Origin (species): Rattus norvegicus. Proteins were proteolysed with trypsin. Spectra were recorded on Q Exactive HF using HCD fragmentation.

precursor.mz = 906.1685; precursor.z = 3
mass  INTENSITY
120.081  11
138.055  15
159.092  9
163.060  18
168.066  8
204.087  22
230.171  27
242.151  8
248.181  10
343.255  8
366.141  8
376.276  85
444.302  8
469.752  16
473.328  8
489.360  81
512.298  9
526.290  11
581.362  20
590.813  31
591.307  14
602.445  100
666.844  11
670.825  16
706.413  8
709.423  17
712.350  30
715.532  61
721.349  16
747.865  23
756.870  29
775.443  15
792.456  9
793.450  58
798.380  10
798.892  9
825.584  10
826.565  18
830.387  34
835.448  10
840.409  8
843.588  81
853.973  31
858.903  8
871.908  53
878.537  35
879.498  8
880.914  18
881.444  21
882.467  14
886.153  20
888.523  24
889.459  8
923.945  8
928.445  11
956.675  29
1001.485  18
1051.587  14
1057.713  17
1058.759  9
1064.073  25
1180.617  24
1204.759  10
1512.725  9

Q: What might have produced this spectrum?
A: (+229.16)-TLHQGDGLEC(+57.02)TAM(+15.99)TIQILLK(+229.16) 98%

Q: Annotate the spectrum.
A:
230.17: cleaved tag
242.15: internal-IQ
376.28: y1
444.30: b2
469.75: b7(2+)
489.36: y2
526.29: b8(2+)
581.36: b3
590.81: b9(2+)
602.45: y3
670.83: b10(2+)
709.42: b4
712.35: b11-H2O(2+)
715.53: y4
721.35: b11(2+)
747.87: b12-H2O(2+)
756.87: b12(2+)
826.57: y5-NH3
830.39: b13(2+)
843.59: y5
871.91: b14-H2O(2+)
880.91: b14(2+)
928.45: b15-H2O(2+)
956.68: y6
1001.49: b16(2+)
1051.59: b8
1057.71: y7
1180.62: b9
1204.76: y8
1512.73: b12

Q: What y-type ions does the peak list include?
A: y1, y2, y3, y4, y5, y6, y7 and y8.

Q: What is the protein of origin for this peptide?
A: Coatomer subunit epsilon (Cope, A6KA59), residues 139 to 158 (not unique: other genes encoding it, 1).

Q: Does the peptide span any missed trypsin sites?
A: No.